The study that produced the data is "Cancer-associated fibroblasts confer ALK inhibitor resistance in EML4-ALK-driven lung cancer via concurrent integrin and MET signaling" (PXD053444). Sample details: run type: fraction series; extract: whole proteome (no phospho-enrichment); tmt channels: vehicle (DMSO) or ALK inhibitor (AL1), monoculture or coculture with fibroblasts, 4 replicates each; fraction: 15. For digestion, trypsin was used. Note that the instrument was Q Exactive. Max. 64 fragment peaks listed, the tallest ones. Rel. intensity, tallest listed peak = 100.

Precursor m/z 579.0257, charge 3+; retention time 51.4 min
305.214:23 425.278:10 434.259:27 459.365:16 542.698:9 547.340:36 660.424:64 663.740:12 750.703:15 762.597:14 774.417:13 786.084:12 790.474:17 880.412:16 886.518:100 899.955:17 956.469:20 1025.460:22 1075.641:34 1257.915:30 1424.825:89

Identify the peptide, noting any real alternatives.
(tmtpro)-ELLPEIREK(tmtpro)
Estimated confidence: 95%

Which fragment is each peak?
305.214 is whole tag, 425.278 is y(4)^2, 434.259 is b(1), 547.340 is b(2), 660.424 is b(3), 886.518 is b(5), 1075.641 is y(6)

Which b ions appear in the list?
b1, b2, b3 and b5.

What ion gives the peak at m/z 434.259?
Peak at m/z 434.259, assigned b(1): the first residue (E), charge 1+.

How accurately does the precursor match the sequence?
The theoretical m/z is 579.0252, which gives an error of +0.9 ppm.